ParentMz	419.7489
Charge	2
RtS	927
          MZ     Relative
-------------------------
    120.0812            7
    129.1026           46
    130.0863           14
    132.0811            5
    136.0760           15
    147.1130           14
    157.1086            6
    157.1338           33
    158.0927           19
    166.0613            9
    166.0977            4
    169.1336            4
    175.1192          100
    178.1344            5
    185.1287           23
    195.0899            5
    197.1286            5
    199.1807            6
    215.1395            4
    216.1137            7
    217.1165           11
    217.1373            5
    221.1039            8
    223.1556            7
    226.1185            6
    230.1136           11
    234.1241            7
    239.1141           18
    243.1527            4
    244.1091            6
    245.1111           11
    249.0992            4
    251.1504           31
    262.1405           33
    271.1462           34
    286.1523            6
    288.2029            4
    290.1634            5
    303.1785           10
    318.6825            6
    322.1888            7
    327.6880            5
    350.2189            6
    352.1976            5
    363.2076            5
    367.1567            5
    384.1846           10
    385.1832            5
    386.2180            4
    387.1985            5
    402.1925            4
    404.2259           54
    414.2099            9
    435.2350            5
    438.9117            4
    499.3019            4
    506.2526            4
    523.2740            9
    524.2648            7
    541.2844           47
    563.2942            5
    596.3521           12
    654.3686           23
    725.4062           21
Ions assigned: [(175.12, "y1"), (404.23, "y3"), (541.28, "y4"), (271.15, "y4(2+)"), (157.13, "a2"), (262.14, "y4-H2O(2+)"), (251.15, "int LH"), (185.13, "b2"), (654.37, "y5"), (725.41, "y6"), (158.09, "y1-NH3"), (239.11, "int HT"), (230.11, "int TQ"), (303.18, "y2"), (523.27, "y4-H2O"), (221.10, "int HT-H2O"), (322.19, "int ALH"), (223.16, "int LH-CO"), (286.15, "y2-NH3"), (157.11, "y1-H2O"), (318.68, "y5-H2O(2+)"), (327.69, "y5(2+)"), (363.21, "y6(2+)"), (387.20, "y3-NH3"), (352.20, "int LHT"), (386.22, "y3-H2O")]
Peptide call: IALHTQR
Posterior probability: 99%
Chemical formula: C36H63N13O10
Explained intensity: 64%
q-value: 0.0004
Protein: CREB-regulated transcription coactivator 3 (CRTC3, Q6UUV7)
Taxon: Homo sapiens
Precursor neutral mass: 837.483 Da

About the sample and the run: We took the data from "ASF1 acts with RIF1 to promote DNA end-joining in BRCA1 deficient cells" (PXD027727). Taxon: Homo sapiens. Experimental condition: strain: HEK293T; material: cells; genotype: overexpression of SFB-tagged ASF1A; treatment: bait: SFB-ASF1A; extract: tandem affinity purification. The proteins had been digested by trypsin. Mass spectrometer: Q Exactive HF. Fragmentation method: HCD.